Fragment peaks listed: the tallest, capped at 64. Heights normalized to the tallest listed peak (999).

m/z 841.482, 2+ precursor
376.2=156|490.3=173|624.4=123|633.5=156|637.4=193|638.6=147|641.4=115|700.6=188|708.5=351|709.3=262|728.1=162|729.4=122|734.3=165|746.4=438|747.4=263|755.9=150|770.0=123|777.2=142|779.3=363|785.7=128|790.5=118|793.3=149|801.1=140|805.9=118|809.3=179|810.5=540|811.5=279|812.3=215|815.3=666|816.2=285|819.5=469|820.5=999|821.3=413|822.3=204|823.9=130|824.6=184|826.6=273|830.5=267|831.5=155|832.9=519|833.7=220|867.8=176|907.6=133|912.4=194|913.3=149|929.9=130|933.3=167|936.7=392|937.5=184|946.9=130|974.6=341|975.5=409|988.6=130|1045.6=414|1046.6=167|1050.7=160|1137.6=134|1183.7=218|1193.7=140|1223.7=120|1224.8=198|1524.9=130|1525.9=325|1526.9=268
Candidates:
1. (+229.16)-TQSSLVEAFNK(+229.16) (near certain)
Modifications: a TMT 6/10/11-plex tag on the N-terminus and a TMT 6/10/11-plex tag on K11
Matched intensity: 35%
Bonds covered: 7 of 10
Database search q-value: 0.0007
Measured neutral mass: 1680.949 Da
Residues whose order the peaks leave open: T1-Q2, V6-E7
Peak annotations:
- 376.2: y1+
- 490.3: y2+
- 637.4: y3+
- 708.5: y4+
- 936.7: y6+
- 1223.7: y9+
- 633.5: b4+
- 746.4: b5+
- 974.6: b7+
- 1045.6: b8+
- 820.5: y5-NH3+
- 729.4: b5-NH3+
- 832.9: precursor-H2O++
- 747.4: b5+ isotope
- 821.3: y5-NH3+ isotope
- 937.5: y6+ isotope
- 1046.6: b8+ isotope

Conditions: In terms of species, the sample is from Homo sapiens. Cleaved with trypsin. Run on Orbitrap Fusion, fragmented with CID. Fragment masses are of low resolution, good to about 0.5 m/z.